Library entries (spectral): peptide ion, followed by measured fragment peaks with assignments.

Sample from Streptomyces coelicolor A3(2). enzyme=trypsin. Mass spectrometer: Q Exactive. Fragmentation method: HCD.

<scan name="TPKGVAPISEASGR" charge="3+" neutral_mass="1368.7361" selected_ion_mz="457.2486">
<masses>100.050 102.055 110.071 112.086 115.086 116.070 120.080 126.054 129.101 130.085 136.074 141.101 153.101 154.049 155.080 155.117 158.091 169.096 171.075 171.111 172.107 173.090 175.118 183.148 189.086 198.086 199.069 199.106 201.121 211.143 215.113 217.080 226.153 228.132 232.139 263.669 270.106 276.675 288.116 290.673 302.144 309.189 312.194 317.187 319.170 326.192 354.248 356.226 372.195 373.180 384.222 390.206 453.277 483.287 501.235 519.247 526.329 536.310 550.330 554.325 580.340 588.267 606.279 719.359</masses>
<heights>61 134 86 127 167 136 58 100 506 45 49 126 53 46 77 65 346 178 66 130 64 60 407 184 197 58 44 77 71 39 139 251 187 161 75 77 55 143 75 42 147 57 101 72 290 100 52 142 53 71 50 602 94 92 64 198 59 82 50 957 72 59 999 97</heights>
<annotation>"" "imm. E" "" "imm. R-NH3" "" "" "" "" "" "" "" "internal-AP-CO" "" "" "" "" "y1-NH3" "internal-AP" "" "a2" "" "" "y1" "internal-PI-CO" "internal-SE-CO" "" "internal-SE-H2O" "b2" "internal-IS" "internal-PI" "y2-NH3" "internal-SE" "internal-PK" "internal-GVA" "y2" "" "internal-SEA-H2O" "" "internal-SEA" "" "y3-NH3" "b3-H2O" "" "b7-H2O++" "y3" "b7++" "" "a4" "y4-H2O" "y4-NH3" "b4" "y4" "internal-PKGVA" "b5" "y5-H2O" "y5" "a6" "b6-H2O" "internal-PKGVAP" "b6" "" "y6-H2O" "y6" "y7"</annotation>
</scan>
Chance of being right: 99%

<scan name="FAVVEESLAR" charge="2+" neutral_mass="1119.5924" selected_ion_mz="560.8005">
<masses>102.055 103.054 110.071 112.086 115.086 116.070 119.048 120.080 129.101 130.085 136.075 141.065 143.117 147.111 151.037 155.117 157.132 158.091 166.060 171.111 171.148 173.127 175.118 183.112 191.116 199.143 201.122 213.085 219.111 227.100 229.117 232.138 234.142 246.156 249.158 251.147 258.142 273.158 276.168 300.153 312.152 318.178 328.111 432.237 446.268 487.253 504.270 575.311 603.340 664.339 673.320 680.355 686.345 687.329 704.351 723.311 736.911 737.426 762.424 803.419 820.394 850.449 902.488 973.523</masses>
<heights>21 76 117 20 22 19 26 999 360 74 176 18 170 50 17 16 71 80 21 75 113 21 210 45 356 22 113 21 418 17 55 83 23 25 20 18 17 25 22 18 18 60 20 17 142 20 17 151 16 17 53 19 17 23 394 20 27 16 18 373 17 23 184 28</heights>
<annotation>"imm. E" "" "" "imm. R-NH3" "" "" "" "imm. F" "" "" "" "" "internal-AV-CO" "" "" "" "" "y1-NH3" "" "internal-AV" "internal-VV-CO" "internal-SL-CO" "y1" "internal-SL-H2O" "a2" "internal-VV" "internal-SL" "" "b2" "" "internal-VE" "" "" "y2" "" "" "" "" "" "" "" "b3" "" "" "y4" "" "" "y5" "" "" "" "" "y6-H2O" "y6-NH3" "y6" "" "" "" "" "y7" "" "" "y8" "y9"</annotation>
</scan>
Chance of being right: 99%

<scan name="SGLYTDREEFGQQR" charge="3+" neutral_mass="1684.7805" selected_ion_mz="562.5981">
<masses>101.071 102.055 110.071 112.087 115.020 115.086 116.070 117.065 119.049 120.080 129.101 130.086 136.075 138.127 143.080 143.117 145.060 147.112 158.091 160.042 161.090 175.118 176.018 178.052 191.046 192.100 217.132 245.127 249.157 258.143 260.039 269.123 286.149 304.130 316.164 351.046 434.767 488.252 499.321 513.759 525.255 557.288 557.789 582.768 592.805 593.306 625.302 625.802 633.291 635.318 666.338 666.841 699.336 705.815 706.318 714.822 715.848 716.363 747.356 764.354 771.366 794.328 799.877 893.402</masses>
<heights>187 100 218 145 126 136 470 115 84 569 308 88 985 112 233 110 117 97 120 215 119 651 90 112 149 84 486 229 87 162 239 89 104 83 132 167 81 180 98 86 377 82 135 82 168 417 124 136 545 246 104 331 145 114 120 999 333 106 84 156 83 96 88 145</heights>
<annotation>"imm. Q" "imm. E" "" "imm. R-NH3" "" "" "" "a2" "" "imm. F" "" "" "imm. Y" "" "" "" "b2" "" "y1-NH3" "" "" "y1" "" "" "" "" "" "" "" "b3" "" "" "y2-NH3" "" "" "" "" "y4" "" "" "y8++" "" "" "y9++" "" "" "" "" "y10++" "y5" "" "" "" "y11-H2O++" "y11-NH3++" "y11++" "" "" "" "y6" "y12++" "" "y13++" "y7"</annotation>
</scan>
Chance of being right: 99%